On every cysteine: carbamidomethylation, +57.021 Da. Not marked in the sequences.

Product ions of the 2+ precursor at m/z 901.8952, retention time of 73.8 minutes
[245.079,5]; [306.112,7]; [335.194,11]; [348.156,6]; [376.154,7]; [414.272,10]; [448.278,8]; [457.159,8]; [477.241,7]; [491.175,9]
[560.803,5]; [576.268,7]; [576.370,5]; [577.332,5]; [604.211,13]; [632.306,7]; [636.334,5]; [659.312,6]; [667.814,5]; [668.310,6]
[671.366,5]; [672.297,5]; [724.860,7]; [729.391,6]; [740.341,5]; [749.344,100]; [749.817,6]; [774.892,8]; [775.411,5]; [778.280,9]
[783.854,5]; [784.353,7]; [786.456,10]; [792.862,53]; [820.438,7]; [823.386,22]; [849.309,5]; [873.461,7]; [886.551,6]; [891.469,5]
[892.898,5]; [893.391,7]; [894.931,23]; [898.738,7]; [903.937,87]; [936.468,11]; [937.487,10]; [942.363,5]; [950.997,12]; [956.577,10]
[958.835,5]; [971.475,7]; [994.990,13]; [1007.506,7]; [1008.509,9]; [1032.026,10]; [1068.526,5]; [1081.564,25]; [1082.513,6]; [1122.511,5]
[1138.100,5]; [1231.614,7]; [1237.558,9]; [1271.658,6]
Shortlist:
  SMSPYDDAIDEMISTK (prob. 99%)
Modified residues: none; Precursor error: +0.5 ppm; Intensity explained: 42%; Cleavages seen: 8 of 15; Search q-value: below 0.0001; Stretches of unproven order: S1-M2, P4-Y5, D10-M12, S14-K16
Ion assignments: 306.11: b3, 335.19: y3, 348.16: int(SPY), 376.15: int(PYD), 448.28: y4, 491.18: int(PYDD), 740.34: y13-H2O^2, 749.34: y13^2, 778.28: b7-H2O, 783.85: y14-H2O^2, 784.35: y14-NH3^2, 792.86: y14^2, 823.39: y7, 849.31: b8-H2O, 892.90: parent-H2O^2, 893.39: parent-NH3^2, 936.47: y8, 1007.51: y9, 1008.51: y9 isotope, 1237.56: y11

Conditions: Derived from Adineta vaga. Conditions of this sample: material: whole animal soluble protein extract. Proteins were digested with trypsin. Acquired on timsTOF Pro.